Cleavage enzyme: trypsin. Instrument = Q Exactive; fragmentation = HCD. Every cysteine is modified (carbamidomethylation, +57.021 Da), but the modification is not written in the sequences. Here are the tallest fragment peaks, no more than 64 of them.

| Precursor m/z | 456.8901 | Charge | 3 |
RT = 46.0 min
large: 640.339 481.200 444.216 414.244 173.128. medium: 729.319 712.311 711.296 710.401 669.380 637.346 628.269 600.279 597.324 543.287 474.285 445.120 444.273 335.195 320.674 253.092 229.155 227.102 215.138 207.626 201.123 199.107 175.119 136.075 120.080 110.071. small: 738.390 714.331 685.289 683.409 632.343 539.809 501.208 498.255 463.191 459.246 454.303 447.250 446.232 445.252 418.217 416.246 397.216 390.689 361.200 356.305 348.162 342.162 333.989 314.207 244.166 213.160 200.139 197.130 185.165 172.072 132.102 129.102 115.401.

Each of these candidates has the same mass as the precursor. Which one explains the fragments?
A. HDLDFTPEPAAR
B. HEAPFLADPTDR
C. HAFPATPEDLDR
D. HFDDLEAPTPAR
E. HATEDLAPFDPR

A.

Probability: 0.99
Fragment assignments: 175.12 = y1+, 414.24 = y4+, 207.63 = y4++, 543.29 = y5+, 640.34 = y6+, 320.67 = y6++, 253.09 = b2+, 481.20 = b4+, 628.27 = b5+, 729.32 = b6+, 397.22 = y4-NH3+, 348.16 = b3-H2O+, 463.19 = b4-H2O+, 600.28 = a5+, 199.11 = int TP, 227.10 = int PE, 110.07 = imm. H, 120.08 = imm. F